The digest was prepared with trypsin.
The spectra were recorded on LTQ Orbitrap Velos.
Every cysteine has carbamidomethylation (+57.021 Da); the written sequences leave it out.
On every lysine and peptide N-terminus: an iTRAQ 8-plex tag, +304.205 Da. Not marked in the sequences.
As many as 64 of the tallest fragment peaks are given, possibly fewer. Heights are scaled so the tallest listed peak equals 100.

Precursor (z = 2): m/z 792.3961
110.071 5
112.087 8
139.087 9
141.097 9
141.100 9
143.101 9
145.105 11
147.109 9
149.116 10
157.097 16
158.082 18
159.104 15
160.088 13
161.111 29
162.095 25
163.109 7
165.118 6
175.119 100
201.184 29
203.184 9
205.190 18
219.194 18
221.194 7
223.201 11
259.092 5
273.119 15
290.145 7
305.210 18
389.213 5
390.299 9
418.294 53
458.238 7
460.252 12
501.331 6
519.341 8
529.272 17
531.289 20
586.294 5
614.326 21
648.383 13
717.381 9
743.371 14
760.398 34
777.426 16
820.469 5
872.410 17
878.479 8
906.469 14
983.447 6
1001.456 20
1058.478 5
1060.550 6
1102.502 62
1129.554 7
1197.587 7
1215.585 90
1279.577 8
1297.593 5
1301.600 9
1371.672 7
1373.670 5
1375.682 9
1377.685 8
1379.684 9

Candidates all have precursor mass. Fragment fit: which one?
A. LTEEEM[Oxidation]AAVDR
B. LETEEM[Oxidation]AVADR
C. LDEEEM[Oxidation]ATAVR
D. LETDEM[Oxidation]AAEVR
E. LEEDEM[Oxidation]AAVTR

A = LTEEEM[Oxidation]AAVDR. Matched b and y ions stand at 10 for A, 8 for B, 2 for C, 3 for D and 2 for E.

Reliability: very strong, 99%
Identified fragments:
R-NH3 immonium 112.09
y1 175.12
y2-NH3 273.12
y2 290.15
whole tag 305.21
y3 389.21
a1 390.30
b1 418.29
y4 460.25
b2-H2O 501.33
b2 519.34
y5 531.29
y6-CH4SO 614.33
b3 648.38
y7-CH4SO 743.37
p-CH4SO++ 760.40
b4 777.43
y8-CH4SO 872.41
a5 878.48
b5 906.47
y9-CH4SO 1001.46
b7-CH4SO 1060.55
y10-CH4SO 1102.50